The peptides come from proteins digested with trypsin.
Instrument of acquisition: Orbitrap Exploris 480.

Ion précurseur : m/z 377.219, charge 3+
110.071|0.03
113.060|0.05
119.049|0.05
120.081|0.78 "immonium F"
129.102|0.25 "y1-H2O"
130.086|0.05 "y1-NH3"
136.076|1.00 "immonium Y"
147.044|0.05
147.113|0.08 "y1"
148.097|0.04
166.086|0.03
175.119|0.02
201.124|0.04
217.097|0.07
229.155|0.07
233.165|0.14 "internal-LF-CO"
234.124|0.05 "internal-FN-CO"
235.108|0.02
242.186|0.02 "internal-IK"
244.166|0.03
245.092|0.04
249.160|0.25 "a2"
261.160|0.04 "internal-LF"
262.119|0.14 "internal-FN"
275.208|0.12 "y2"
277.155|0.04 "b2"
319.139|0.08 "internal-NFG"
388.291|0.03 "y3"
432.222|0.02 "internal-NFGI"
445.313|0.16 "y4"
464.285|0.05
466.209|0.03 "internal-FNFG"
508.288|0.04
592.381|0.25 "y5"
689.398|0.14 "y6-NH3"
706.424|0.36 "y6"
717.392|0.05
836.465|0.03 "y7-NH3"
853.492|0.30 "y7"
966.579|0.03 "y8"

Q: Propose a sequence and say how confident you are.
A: YLFNFGIKK (confidence 99%)

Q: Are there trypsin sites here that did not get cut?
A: Missed after K8; count 1.

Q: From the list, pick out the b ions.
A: b2.